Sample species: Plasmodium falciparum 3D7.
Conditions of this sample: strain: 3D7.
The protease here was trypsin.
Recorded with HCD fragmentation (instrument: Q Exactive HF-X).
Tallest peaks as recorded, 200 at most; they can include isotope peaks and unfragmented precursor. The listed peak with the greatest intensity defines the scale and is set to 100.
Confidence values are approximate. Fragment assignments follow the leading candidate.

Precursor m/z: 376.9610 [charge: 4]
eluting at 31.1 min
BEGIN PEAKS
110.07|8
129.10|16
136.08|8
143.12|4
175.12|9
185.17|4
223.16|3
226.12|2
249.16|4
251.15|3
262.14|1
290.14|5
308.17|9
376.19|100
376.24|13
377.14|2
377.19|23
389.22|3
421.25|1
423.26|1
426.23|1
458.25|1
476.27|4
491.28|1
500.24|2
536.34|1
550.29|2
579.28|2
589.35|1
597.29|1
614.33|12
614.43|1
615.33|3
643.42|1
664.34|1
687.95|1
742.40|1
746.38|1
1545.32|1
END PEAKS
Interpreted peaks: 110.07 [Imm-H], 143.12 [a2], 175.12 [y1], 223.16 [internal-IH-CO], 226.12 [internal-PQ], 251.15 [internal-IH], 290.14 [y2], 308.17 [b3], 389.22 [y3], 421.25 [b4], 500.24 [y4-NH3], 550.29 [b5], 597.29 [y5-NH3], 614.33 [y5], 615.33 [y5 M+1], 664.34 [b6], 742.40 [y6], 746.38 [b7-NH3]
ID: GIHIENVKPQVDR, probability 99%
Modifications: none
Calculated monoisotopic mass: 1503.8158 Da
Matched intensity: 27%
Backbone bonds with an ion: 9 of 12
Protein: Adenosylhomocysteinase (PFE1050w, P50250)
Protein's organism: Plasmodium falciparum
Order not shown by the fragments: G1-H3, P9-Q10